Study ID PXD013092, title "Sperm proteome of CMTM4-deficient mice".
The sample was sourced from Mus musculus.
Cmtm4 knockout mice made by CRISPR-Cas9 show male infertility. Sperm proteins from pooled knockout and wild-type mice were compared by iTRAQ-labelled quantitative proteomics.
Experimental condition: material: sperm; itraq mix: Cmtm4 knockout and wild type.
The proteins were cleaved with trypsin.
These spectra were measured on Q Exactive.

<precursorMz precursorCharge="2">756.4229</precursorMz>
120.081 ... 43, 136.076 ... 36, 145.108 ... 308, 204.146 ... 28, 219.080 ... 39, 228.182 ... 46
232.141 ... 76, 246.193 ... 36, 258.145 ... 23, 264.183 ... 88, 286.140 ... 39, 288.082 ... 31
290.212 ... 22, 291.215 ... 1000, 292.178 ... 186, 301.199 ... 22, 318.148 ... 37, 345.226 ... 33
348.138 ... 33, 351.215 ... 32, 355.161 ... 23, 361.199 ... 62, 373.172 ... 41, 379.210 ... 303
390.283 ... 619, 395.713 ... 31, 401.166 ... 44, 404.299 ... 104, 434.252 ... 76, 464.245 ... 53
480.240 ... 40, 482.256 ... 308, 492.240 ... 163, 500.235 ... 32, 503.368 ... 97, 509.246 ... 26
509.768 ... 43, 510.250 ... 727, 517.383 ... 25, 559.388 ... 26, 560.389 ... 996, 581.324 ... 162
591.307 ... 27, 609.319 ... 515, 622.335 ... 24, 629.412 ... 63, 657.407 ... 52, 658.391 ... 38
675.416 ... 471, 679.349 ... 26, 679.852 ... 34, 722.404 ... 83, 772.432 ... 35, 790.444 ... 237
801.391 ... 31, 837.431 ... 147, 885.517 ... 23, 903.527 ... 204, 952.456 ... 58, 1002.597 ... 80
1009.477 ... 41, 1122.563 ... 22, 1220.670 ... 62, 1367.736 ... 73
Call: (+144.10)-FSMVIDN(+0.98)GIVK(+144.10) (high, 99%)
Theoretical neutral mass: 1510.8309 Da | Bond coverage: 10 of 10 | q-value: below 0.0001
Peak annotations:
mz,ion
291.215,y1
390.283,y2
503.368,y3
560.389,y4
675.416,y5
790.444,y6
903.527,y7
1002.597,y8
1220.670,y10
292.178,b1
379.210,b2
510.250,b3
609.319,b4
722.404,b5
837.431,b6
952.456,b7
1009.477,b8
1122.563,b9
658.391,y5-17
772.432,y6-18
885.517,y7-18
361.199,b2-18
492.240,b3-18
591.307,b4-18
264.183,a1
351.215,a2
482.256,a3
581.324,a4
219.080,internal SM
286.140,internal N(+0.98)GI
288.082,internal DN(+0.98)G
318.148,internal SMV
401.166,internal IDN(+0.98)G
120.081,imm. F
145.108,tag ion